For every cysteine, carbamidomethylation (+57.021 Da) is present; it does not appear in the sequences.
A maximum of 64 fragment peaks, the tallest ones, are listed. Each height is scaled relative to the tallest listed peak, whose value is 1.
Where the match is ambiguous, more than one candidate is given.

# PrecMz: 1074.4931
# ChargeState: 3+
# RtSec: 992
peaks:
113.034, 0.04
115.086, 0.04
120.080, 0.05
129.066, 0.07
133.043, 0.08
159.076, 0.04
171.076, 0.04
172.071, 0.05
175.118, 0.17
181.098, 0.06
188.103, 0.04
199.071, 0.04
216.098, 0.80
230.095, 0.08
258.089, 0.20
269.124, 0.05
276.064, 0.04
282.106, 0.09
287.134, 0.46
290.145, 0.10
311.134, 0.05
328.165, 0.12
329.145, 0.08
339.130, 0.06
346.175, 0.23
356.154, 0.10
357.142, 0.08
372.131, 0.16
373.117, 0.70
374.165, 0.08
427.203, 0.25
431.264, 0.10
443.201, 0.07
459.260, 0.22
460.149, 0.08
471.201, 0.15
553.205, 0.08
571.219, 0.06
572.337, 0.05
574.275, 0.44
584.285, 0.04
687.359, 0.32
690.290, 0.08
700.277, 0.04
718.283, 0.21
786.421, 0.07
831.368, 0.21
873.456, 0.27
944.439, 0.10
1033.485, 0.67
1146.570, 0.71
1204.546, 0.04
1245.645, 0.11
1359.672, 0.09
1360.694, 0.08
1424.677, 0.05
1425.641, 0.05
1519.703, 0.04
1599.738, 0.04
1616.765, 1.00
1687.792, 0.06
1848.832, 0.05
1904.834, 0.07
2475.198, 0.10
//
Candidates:
1. TNASPCDPTFILGCAPCNVICSVIFHDR [0.99]
Elemental formula: C137H213N39O43S4
Precursor mass error: +0.4 ppm
Intensity explained: 86%
Stretches of unproven order: T1-N2, P5-I11, G13-C14
Peak annotations: 120.080 -> imm(F); 133.043 -> imm(C(cam)); 159.076 -> int AS; 175.118 -> y1; 188.103 -> a2; 199.071 -> b2-NH3; 216.098 -> b2; 230.095 -> int PC-CO; 258.089 -> int PC; 269.124 -> b3-H2O; 276.064 -> int CD; 287.134 -> b3; 290.145 -> y2; 328.165 -> int PTF-H2O; 346.175 -> int PTF; 356.154 -> b4-H2O; 357.142 -> b4-NH3; 372.131 -> int PCN; 373.117 -> int PCD; 374.165 -> b4; 427.203 -> y3; 431.264 -> int FILG; 459.260 -> int PTFI; 460.149 -> int SPCD; 471.201 -> int PCNV; 571.219 -> int PCDPT; 574.275 -> y4; 584.285 -> int PCNVI; 687.359 -> y5; 718.283 -> int PCDPTF; 786.421 -> y6; 873.456 -> y7; 1033.485 -> y8; 1146.570 -> y9; 1204.546 -> b11; 1245.645 -> y10; 1359.672 -> y11; 1424.677 -> y24^2+; 1519.703 -> y12; 1599.738 -> y13-NH3; 1616.765 -> y13; 1687.792 -> y14; 1904.834 -> y16

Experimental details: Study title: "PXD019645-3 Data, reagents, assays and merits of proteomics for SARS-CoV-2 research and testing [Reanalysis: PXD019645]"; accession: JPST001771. The sample: material: cells. The protease used was trypsin. Acquired on Orbitrap Fusion Lumos.